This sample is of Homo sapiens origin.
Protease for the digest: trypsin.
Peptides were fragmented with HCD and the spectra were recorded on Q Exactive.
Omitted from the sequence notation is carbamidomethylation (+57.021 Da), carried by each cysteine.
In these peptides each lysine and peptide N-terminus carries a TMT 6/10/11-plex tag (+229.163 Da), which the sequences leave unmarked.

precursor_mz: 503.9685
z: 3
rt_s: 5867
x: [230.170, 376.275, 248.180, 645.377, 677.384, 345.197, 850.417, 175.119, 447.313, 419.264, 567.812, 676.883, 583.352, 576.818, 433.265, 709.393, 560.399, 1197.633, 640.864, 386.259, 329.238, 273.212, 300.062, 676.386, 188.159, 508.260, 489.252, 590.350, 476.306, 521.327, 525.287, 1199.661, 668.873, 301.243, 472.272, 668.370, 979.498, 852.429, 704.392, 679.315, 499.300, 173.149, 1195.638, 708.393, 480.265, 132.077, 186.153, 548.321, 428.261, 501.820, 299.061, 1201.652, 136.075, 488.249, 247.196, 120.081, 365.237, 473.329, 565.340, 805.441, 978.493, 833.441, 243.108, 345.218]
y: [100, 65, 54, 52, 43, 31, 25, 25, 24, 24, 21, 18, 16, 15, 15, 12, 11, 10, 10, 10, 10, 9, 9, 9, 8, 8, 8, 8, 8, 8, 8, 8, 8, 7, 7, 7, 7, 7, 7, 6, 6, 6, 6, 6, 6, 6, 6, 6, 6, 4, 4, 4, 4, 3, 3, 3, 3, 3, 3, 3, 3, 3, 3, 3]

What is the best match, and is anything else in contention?
DYKPGDK [98%]

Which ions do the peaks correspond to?
376.275 y1, 548.321 y3, 645.377 y4, 501.820 y5^2+, 583.352 y6^2+, 345.197 b1, 508.260 b2, 433.265 b3^2+, 567.812 b6^2+, 480.265 a2, 136.075 Imm-Y, 230.170 whole tag